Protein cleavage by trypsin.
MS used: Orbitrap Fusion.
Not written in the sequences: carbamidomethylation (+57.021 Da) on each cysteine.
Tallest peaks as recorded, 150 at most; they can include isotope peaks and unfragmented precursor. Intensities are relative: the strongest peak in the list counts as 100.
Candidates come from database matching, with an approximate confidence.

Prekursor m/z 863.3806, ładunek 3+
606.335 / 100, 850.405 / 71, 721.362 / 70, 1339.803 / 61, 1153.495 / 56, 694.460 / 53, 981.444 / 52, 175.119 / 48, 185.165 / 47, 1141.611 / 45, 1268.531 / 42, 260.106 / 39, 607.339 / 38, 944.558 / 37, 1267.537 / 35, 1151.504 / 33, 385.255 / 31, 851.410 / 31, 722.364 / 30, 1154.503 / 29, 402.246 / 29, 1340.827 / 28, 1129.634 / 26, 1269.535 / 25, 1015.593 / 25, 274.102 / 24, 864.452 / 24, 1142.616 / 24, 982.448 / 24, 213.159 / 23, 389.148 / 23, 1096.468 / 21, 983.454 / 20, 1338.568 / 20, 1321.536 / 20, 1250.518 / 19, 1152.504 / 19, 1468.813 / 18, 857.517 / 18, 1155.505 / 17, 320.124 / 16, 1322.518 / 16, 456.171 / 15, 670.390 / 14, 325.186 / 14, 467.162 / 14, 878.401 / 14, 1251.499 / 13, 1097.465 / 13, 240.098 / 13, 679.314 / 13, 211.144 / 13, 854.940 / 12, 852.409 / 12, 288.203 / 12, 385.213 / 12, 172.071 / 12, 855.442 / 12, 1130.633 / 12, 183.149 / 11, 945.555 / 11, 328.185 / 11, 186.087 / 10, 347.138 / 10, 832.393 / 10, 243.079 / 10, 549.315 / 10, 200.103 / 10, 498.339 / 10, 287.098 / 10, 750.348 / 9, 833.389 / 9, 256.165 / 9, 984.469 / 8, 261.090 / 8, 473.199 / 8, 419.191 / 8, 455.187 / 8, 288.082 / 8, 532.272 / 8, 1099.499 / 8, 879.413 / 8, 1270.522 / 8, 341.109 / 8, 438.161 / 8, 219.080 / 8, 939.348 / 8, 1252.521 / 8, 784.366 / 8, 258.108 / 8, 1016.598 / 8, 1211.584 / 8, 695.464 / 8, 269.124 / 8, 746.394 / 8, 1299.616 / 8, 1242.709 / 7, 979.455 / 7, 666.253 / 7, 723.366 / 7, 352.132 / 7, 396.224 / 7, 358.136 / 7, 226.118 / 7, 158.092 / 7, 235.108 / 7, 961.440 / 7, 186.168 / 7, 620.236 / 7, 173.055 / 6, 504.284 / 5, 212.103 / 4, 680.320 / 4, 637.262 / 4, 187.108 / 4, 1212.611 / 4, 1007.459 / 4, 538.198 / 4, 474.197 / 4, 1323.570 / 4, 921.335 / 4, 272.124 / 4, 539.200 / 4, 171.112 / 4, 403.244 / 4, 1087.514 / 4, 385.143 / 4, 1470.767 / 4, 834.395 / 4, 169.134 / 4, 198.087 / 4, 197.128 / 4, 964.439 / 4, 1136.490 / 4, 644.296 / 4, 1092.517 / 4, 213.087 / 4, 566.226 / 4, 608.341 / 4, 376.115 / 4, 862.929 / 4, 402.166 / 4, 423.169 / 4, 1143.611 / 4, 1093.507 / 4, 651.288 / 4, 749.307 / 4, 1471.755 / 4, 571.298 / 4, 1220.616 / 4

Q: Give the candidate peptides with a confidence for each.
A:
  VIDGFM[+15.9949]AQTGDVANGDMEDGFNIR: 0.99

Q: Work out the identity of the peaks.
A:
m/z 175.119: y1 +R
m/z 288.203: y2 +I
m/z 402.246: y3 +N
m/z 549.315: y4 +F
m/z 606.335: y5 +G
m/z 721.362: y6 +D
m/z 850.405: y7 +E
m/z 981.444: y8 +M
m/z 1096.468: y9 +D
m/z 1153.495: y10 +G
m/z 1267.537: y11 +N
m/z 1338.568: y12 +A
m/z 213.159: b2 +VI
m/z 328.185: b3 +D
m/z 532.272: b5 +GF
m/z 679.314: b6 +M[+15.9949]
m/z 750.348: b7 +A
m/z 878.401: b8 +Q
m/z 979.455: b9 +T
m/z 1151.504: b11 +GD
m/z 158.092: y1-NH3
m/z 832.393: y7-H2O
m/z 1250.518: y11-NH3
m/z 1321.536: y12-NH3
m/z 961.440: b9-H2O
m/z 185.165: a2
m/z 504.284: a5
m/z 171.112: internal VA
m/z 172.071: internal NG
m/z 173.055: internal DG
m/z 186.087: internal AN
m/z 200.103: internal AQ
m/z 219.080: internal M[+15.9949]A
m/z 243.079: internal ME-H2O
m/z 261.090: internal ME
m/z 272.124: internal GDV
m/z 274.102: internal TGD
m/z 287.098: internal NGD
m/z 320.124: internal DGF
m/z 347.138: internal M[+15.9949]AQ
m/z 352.132: internal GFM[+15.9949]
m/z 358.136: internal ANGD
m/z 376.115: internal DME
m/z 423.169: internal GFM[+15.9949]A
m/z 467.162: internal DGFM[+15.9949]
m/z 186.168: a2 isotope
m/z 607.339: y5 isotope
m/z 608.341: y5 2nd isotope
m/z 680.320: b6 isotope
m/z 722.364: y6 isotope
m/z 723.366: y6 2nd isotope
m/z 833.389: y7-H2O isotope
m/z 834.395: y7-H2O 2nd isotope
m/z 851.410: y7 isotope
m/z 852.409: y7 2nd isotope
m/z 982.448: y8 isotope
m/z 983.454: y8 2nd isotope
m/z 1097.465: y9 isotope
m/z 1152.504: b11 isotope
m/z 1154.503: y10 isotope
m/z 1155.505: y10 2nd isotope
m/z 1268.531: y11 isotope
m/z 1269.535: y11 2nd isotope